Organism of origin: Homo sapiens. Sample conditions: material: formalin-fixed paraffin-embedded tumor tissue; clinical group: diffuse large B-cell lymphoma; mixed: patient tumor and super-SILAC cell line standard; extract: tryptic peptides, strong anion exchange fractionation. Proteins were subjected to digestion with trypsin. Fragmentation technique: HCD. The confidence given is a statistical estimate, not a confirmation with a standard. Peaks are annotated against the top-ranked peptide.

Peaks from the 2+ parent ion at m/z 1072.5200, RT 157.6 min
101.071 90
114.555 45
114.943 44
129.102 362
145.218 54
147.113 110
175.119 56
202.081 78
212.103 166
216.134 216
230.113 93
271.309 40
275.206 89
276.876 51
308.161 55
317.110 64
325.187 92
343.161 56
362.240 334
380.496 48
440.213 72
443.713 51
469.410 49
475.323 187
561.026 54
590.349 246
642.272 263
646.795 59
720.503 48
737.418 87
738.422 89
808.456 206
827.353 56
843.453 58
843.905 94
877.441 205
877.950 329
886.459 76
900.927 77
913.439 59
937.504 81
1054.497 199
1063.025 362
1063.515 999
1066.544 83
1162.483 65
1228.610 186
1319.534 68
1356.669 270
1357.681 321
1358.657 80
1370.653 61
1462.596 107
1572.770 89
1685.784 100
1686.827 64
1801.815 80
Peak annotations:
147.11	y1 +K
275.21	y2 +K
362.24	y3 +S
475.32	y4 +I
590.35	y5 +D
737.42	y6 +F
808.46	y7 +A
937.50	y8 +E
1228.61	y10 +YQ
1356.67	y12 +GA
1685.78	y15 +NSQ
900.93	y16²⁺ +D
230.11	b2 +QT
129.10	y1-H2O
212.10	b2-H2O
325.19	b3-H2O
440.21	b4-H2O
642.27	b6-NH3
827.35	b8-NH3
101.07	a1
1063.03	precursor-H2O²⁺
1063.52	precursor-NH3²⁺
202.08	int. NS
216.13	int. SK
317.11	int. DNS
343.16	int. IDN
738.42	y6 iso1
1357.68	y12 iso1
ID: QTIDNSQGAYQEAFDISKK at M+1
Conf.: 65%
Other possibilities: QTIDNSQ[+0.9840]GAYQEAFDISKK (prob. 10%); QTIDNSQGAYQ[+0.9840]EAFDISKK (prob. 10%)
Protein: 14-3-3 protein theta (YWHAQ, P27348)
Protein's organism: Homo sapiens